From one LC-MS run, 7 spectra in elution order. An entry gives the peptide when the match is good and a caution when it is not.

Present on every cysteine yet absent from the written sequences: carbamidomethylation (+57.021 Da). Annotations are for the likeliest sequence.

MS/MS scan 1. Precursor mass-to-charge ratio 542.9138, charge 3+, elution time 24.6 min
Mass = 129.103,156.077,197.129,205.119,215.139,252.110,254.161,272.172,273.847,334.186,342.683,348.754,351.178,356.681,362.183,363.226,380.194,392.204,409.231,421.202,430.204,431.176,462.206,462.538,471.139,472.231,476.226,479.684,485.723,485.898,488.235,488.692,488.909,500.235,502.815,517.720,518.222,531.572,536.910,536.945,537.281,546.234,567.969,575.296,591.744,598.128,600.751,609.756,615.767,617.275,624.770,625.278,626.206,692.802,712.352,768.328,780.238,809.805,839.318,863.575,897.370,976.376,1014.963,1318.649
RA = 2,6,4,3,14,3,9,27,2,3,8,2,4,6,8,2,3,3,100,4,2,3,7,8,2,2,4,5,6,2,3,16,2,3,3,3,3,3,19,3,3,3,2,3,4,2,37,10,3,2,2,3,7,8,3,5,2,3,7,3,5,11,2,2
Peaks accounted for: {"409.231": "y(3)", "600.751": "b(10)-18^2", "536.910": "p-18^3", "215.139": "a(2)", "609.756": "b(10)^2", "254.161": "internal-PR", "462.538": "y(11)^3 13C", "362.183": "b(3)-18", "692.802": "y(11)^2", "462.206": "y(11)^3", "356.681": "b(6)-18^2", "156.077": "y(1)", "485.723": "b(8)-18^2", "897.370": "y(7)", "768.328": "y(6)", "351.178": "internal-HNV", "421.202": "b(7)-18^2", "476.226": "b(4)-18", "252.110": "internal-HN", "392.204": "y(3)-17", "575.296": "b(5)-18", "712.352": "b(6)-18", "518.222": "y(8)^2 13C", "205.119": "y(3)^2", "380.194": "b(3)", "488.235": "internal-HNVH", "615.767": "y(10)-17^2", "517.720": "y(8)^2", "430.204": "b(7)^2"}
Peptide: EIHNVHEEDDPRH (95%)
Formula: C67H99N23O25
Theoretical neutral mass: 1625.7182 Da
Bond coverage: 7 of 12

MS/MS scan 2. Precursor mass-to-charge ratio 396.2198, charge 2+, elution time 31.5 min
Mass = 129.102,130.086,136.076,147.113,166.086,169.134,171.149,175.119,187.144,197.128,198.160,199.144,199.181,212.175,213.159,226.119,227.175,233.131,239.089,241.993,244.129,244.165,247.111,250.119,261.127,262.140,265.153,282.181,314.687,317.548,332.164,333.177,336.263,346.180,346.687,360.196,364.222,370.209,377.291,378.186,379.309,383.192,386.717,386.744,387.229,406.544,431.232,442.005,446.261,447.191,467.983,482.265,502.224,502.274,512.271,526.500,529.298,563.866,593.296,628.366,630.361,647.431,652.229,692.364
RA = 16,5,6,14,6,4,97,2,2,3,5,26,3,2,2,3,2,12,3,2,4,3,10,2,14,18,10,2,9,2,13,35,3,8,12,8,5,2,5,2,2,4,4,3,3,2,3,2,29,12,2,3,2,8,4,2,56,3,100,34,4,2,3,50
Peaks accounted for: {"593.296": "y(5)", "171.149": "a(2)", "529.298": "y(5)-64", "692.364": "y(6)", "333.177": "y(3)", "628.366": "y(6)-64", "446.261": "y(4)", "199.144": "b(2)", "262.140": "y(2)", "129.102": "y(1)-18", "261.127": "internal-M(ox)I", "147.113": "y(1)", "332.164": "internal-M(ox)IA", "447.191": "internal-M(ox)IAD", "346.687": "y(6)^2", "233.131": "internal-M(ox)I-28", "247.111": "internal-VM(ox)", "314.687": "y(6)-64^2", "346.180": "b(3)", "360.196": "internal-VM(ox)I", "364.222": "p-64^2", "130.086": "y(1)-17", "244.129": "y(2)-18", "431.232": "internal-VM(ox)IA", "282.181": "b(3)-64"}
Peptide: VVM(ox)IADK (98%)
Formula: C34H62N8O11S
Theoretical neutral mass: 790.4259 Da
Bond coverage: 6 of 6

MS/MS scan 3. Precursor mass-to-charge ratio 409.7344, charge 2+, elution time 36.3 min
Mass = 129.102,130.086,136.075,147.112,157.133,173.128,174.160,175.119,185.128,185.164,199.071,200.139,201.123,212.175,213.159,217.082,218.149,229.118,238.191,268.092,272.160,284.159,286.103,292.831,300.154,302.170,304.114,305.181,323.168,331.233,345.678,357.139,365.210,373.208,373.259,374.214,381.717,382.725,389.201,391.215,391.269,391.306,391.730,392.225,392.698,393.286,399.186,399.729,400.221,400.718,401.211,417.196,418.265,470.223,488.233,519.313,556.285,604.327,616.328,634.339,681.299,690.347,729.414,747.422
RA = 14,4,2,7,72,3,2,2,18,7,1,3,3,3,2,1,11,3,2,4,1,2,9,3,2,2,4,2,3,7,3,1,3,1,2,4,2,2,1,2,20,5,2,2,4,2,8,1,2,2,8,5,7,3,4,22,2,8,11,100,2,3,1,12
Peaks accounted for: {"634.339": "y(6)", "157.133": "a(2)", "519.313": "y(5)", "185.128": "b(2)", "129.102": "y(1)-18", "747.422": "y(7)", "616.328": "y(6)-18", "218.149": "y(2)", "286.103": "internal-DTS-18", "418.265": "y(4)", "147.112": "y(1)", "331.233": "y(3)", "417.196": "internal-LDTS", "304.114": "internal-DTS", "488.233": "b(5)", "130.086": "y(1)-17", "374.214": "y(7)^2", "229.118": "internal-LD", "201.123": "y(2)-17", "365.210": "y(7)-18^2", "200.139": "y(2)-18", "470.223": "b(5)-18", "300.154": "b(3)", "284.159": "internal-TSL-18", "302.170": "internal-TSL", "729.414": "y(7)-18", "199.071": "internal-DT-18", "373.208": "internal-TSLA", "217.082": "internal-DT", "272.160": "a(3)"}
Peptide: ALDTSLAK (98%)
Formula: C35H63N9O13
Theoretical neutral mass: 817.4545 Da
Bond coverage: 7 of 7

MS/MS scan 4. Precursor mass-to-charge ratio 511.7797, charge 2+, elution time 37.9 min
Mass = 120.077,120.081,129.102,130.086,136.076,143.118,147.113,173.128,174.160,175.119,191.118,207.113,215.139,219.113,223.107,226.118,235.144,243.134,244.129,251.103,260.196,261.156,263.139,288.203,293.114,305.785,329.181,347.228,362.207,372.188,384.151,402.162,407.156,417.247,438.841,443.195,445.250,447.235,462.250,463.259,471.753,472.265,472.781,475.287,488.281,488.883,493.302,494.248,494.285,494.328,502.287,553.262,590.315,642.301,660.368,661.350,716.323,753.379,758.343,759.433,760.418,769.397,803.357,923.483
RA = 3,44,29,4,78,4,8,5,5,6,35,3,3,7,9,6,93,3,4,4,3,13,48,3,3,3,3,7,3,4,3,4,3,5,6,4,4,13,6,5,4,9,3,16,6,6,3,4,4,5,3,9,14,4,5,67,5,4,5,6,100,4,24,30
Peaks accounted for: {"760.418": "y(8)", "235.144": "a(2)", "136.076": "Y immonium", "263.139": "b(2)", "923.483": "y(9)", "129.102": "y(1)-18", "475.287": "y(5)", "590.315": "y(6)", "147.113": "y(1)", "347.228": "y(3)", "130.086": "y(1)-17", "329.181": "internal-AGLS"}
Peptide: VYIGDAGLSK (85%)
Formula: C46H75N11O15
Theoretical neutral mass: 1021.5444 Da
Bond coverage: 6 of 9

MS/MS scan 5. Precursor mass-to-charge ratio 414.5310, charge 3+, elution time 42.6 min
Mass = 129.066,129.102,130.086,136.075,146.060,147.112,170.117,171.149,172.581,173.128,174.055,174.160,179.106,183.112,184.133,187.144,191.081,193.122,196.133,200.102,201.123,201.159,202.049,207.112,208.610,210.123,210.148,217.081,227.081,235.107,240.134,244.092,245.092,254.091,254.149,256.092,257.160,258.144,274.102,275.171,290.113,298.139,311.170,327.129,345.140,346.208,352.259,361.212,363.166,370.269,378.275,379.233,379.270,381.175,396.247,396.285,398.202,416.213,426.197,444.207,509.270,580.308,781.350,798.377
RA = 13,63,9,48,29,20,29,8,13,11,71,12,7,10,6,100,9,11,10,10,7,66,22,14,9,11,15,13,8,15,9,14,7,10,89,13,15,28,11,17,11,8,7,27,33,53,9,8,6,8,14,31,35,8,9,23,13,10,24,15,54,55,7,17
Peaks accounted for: -
Peptide: none found

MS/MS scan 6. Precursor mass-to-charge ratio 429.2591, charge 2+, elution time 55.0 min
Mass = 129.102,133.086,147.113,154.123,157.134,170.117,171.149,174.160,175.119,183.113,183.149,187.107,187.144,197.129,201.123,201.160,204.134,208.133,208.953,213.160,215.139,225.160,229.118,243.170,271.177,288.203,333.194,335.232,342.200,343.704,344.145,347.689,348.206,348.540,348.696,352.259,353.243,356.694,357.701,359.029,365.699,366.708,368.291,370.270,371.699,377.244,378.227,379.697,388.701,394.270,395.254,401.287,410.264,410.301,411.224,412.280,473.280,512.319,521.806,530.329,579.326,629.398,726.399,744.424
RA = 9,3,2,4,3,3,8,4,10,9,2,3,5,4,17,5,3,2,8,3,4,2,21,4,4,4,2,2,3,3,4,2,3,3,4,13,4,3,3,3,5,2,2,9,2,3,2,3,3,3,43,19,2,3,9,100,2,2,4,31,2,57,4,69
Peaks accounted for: {"629.398": "y(5)", "530.329": "y(4)", "229.118": "b(2)", "401.287": "y(3)", "201.123": "a(2)", "175.119": "y(1)", "271.177": "y(2)-17", "288.203": "y(2)", "342.200": "internal-IVE", "512.319": "y(4)-18"}
Peptide: DIVELLR (45%); or DLVEILR (45%)
Mass alone cannot separate the I and L versions.

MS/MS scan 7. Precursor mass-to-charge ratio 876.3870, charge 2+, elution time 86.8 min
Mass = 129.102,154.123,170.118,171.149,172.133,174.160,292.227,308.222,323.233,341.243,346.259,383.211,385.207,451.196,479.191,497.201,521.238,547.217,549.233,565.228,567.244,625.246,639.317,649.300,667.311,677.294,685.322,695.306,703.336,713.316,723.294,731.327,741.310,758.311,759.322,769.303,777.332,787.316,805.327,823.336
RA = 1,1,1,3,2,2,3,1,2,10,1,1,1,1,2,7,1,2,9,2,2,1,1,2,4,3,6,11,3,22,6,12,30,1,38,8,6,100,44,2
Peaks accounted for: -
Peptide: none found

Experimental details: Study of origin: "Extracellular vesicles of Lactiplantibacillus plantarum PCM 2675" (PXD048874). The sample: organism: Lactiplantibacillus plantarum; strain: PCM 2675; material: extracellular vesicles; medium: MRS agar. The protease here was trypsin. Instrument of acquisition: Q Exactive HF.